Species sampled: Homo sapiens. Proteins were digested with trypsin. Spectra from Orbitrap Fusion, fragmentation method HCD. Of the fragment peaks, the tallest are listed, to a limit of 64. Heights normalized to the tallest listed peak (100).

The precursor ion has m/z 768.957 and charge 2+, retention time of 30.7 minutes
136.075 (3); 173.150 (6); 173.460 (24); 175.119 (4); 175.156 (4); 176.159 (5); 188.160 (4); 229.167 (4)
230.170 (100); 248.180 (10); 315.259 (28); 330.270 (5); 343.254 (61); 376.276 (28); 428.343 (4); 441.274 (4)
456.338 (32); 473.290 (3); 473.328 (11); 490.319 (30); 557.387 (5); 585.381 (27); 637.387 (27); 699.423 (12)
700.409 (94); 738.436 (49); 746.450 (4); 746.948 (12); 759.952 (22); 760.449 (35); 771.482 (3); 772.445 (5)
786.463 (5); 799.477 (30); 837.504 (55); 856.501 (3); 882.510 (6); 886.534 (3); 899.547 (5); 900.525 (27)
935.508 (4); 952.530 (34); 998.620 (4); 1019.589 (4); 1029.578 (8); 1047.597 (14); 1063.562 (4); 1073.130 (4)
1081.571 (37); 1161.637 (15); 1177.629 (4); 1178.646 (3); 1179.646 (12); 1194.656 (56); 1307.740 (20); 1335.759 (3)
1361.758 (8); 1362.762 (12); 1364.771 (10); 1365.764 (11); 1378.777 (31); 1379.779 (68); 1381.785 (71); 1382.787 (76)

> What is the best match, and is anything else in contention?
1) [+229.1629]-LLEDVTFNK[+229.1629]: very strong, 99%

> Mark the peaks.
376.276: y1 | 490.319: y2 | 637.387: y3 | 738.436: y4 | 837.504: y5 | 952.530: y6 | 1081.571: y7 | 1194.656: y8 | 343.254: b1 | 456.338: b2 | 585.381: b3 | 700.409: b4 | 799.477: b5 | 900.525: b6 | 1047.597: b7 | 1161.637: b8 | 473.290: y2-NH3 | 935.508: y6-NH3 | 1063.562: y7-H2O | 1177.629: y8-NH3 | 882.510: b6-H2O | 1029.578: b7-H2O | 315.259: a1 | 428.343: a2 | 557.387: a3 | 771.482: a5 | 759.952: precursor-H2O^2 | 760.449: precursor-NH3^2 | 230.170: tag ion

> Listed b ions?
b1, b2, b3, b4, b5, b6, b7 and b8.

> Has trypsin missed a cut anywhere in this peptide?
No missed sites.

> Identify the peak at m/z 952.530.
At m/z 952.530: y6, corresponding to the last 6 residues (DVTFNK), charge 1+.

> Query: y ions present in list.
y1, y2, y3, y4, y5, y6, y7 and y8.